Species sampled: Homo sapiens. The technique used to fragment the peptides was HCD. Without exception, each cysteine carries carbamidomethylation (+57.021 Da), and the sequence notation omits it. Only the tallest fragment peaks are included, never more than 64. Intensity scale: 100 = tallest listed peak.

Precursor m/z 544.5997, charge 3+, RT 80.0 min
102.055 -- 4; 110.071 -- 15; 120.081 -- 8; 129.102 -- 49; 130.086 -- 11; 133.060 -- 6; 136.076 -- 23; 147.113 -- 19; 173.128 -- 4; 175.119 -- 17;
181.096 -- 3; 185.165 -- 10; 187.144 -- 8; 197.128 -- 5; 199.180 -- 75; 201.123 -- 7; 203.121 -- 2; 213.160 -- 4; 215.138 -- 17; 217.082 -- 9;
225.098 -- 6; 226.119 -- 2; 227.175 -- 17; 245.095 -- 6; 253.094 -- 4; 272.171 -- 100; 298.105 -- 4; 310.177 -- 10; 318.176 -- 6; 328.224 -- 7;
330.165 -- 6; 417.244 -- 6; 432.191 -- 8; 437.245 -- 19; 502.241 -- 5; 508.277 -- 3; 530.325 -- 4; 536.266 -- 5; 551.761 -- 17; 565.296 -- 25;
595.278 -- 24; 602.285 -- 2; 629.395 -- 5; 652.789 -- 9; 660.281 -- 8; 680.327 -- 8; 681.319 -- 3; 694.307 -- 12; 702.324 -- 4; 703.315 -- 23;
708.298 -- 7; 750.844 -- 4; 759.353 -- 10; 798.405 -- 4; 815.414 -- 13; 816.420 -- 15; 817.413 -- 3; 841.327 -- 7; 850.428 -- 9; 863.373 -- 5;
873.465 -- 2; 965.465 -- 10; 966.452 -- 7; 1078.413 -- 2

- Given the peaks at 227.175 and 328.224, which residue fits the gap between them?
  The observed gap, 101.049, agrees with the residue mass of threonine (T), 101.048.

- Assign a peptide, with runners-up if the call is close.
  LLTN[+0.9840]SHDGLDGPTYK (strong)

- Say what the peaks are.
  imm. H 110.07; y1-H2O 129.10; y1-NH3 130.09; imm. Y 136.08; y1 147.11; internal LT-CO 187.14; internal LT-H2O 197.13; a2 199.18; internal LT 215.14; internal TN[+0.9840] 217.08; internal SH 225.10; b2 227.18; internal HD 253.09; y2 310.18; b3 328.22; internal LTN[+0.9840] 330.17; y4 508.28; y10(2+) 551.76; y5 565.30; y11(2+) 595.28; b12-H2O(2+) 602.29; y12(2+) 652.79; y6 680.33; y13-H2O(2+) 694.31; y13(2+) 703.32; y14-H2O(2+) 750.84; y8 850.43; y9 965.47

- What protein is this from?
  Proteasome activator complex subunit 3 (PSME3, P61289), residues 71 to 85.

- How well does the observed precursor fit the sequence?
  The m/z should be 544.6019 in theory, so the error is -4.0 ppm.

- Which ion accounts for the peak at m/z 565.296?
  The peak at m/z 565.296 comes from y5, that is, the last 5 residues (GPTYK), charge 1+.

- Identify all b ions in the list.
  b2 and b3.